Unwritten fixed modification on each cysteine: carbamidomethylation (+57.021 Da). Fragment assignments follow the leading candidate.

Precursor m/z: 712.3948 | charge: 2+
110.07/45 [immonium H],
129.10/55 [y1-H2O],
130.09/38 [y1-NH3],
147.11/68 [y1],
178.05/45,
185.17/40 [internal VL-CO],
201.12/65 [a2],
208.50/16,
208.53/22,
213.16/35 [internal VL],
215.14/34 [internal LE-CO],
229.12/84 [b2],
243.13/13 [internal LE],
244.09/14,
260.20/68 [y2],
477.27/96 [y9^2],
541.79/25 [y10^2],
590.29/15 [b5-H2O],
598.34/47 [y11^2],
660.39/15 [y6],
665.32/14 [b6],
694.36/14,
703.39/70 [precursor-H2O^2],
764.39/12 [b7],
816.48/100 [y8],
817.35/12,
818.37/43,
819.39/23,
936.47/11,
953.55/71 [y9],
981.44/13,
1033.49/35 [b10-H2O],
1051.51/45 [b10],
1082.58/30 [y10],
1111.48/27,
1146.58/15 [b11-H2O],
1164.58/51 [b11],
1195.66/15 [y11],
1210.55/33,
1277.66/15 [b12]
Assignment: EVLEHGVETGIIK
How sure: 99%
Modifications: none
Calculated monoisotopic mass: 1422.7718 Da
Mass error: +2.2 ppm
Bond coverage: 9 of 12
Protein's organism: Amycolatopsis mediterranei
Observed mass: 1422.775 Da

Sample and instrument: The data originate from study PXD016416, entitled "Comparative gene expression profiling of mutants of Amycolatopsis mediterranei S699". Sample from Amycolatopsis mediterranei S699. Proteins were cut into peptides with trypsin. The peptides were measured on Q Exactive.